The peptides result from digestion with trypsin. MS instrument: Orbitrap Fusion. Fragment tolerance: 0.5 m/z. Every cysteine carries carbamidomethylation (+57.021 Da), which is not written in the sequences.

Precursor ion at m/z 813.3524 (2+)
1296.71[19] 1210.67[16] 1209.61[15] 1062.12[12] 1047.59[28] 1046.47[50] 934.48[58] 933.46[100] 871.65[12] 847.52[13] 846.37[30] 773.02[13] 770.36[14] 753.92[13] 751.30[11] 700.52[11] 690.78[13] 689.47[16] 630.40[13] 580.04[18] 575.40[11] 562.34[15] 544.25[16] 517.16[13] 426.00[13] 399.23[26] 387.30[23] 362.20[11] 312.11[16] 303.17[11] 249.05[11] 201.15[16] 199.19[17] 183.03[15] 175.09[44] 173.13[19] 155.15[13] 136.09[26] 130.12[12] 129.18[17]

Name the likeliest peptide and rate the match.
EAESYISSENEPDR
Confidence: 0.99
Other possibilities: none close

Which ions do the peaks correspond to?
immonium Y 136.09; a2 173.13; y1 175.09; b2-H2O 183.03; b2 201.15; b3-H2O 312.11; y3 387.30; b4-H2O 399.23; b5-H2O 562.34; y5 630.40; y7 846.37; y7 isotope 847.52; y8 933.46; y8 isotope 934.48; y9 1046.47; y9 isotope 1047.59; y10 1209.61; y11 1296.71

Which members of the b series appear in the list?
b2.

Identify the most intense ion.
mz=933.46; ion=y8; description=the last 8 residues (SSENEPDR), charge 1+